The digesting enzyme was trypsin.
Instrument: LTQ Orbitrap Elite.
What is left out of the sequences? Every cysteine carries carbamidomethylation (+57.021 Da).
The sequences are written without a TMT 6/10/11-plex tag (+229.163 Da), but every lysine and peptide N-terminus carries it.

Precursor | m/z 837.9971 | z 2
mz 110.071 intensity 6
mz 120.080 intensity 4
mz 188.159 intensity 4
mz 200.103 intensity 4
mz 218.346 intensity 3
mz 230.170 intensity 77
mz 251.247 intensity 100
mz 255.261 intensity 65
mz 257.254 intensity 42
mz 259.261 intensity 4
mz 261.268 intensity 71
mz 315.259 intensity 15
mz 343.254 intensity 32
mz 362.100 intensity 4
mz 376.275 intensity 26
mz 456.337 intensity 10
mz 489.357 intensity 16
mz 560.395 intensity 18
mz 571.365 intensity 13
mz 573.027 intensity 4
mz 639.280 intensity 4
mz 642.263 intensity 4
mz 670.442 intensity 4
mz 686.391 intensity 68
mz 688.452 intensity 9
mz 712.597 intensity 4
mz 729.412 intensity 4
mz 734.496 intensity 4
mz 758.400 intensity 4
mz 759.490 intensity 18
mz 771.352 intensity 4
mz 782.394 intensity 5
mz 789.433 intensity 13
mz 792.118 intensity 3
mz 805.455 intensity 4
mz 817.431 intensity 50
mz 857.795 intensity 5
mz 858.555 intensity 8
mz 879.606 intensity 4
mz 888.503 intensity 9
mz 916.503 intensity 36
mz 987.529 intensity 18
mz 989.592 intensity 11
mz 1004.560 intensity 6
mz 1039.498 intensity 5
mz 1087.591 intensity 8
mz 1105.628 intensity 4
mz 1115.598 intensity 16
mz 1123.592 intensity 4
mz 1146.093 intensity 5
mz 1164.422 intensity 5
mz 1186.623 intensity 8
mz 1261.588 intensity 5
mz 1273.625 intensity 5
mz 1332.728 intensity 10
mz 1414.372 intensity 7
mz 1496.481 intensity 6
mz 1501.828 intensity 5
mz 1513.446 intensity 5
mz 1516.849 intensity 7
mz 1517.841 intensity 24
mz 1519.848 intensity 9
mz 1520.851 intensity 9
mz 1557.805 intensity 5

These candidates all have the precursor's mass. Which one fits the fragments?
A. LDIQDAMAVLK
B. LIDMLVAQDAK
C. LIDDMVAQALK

(C)

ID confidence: 0.99
Labelled peaks: internal-AQ = 200.10; tag ion = 230.17; a1 = 315.26; b1 = 343.25; internal-DDM = 362.10; y1 = 376.28; b2 = 456.34; y2 = 489.36; y3 = 560.40; b3 = 571.37; y4-18 = 670.44; b4 = 686.39; y4 = 688.45; y5 = 759.49; a5 = 789.43; b5 = 817.43; y6 = 858.56; a6 = 888.50; b6 = 916.50; b7 = 987.53; y7 = 989.59; y8-17 = 1087.59; b8 = 1115.60; b9 = 1186.62; y10 = 1332.73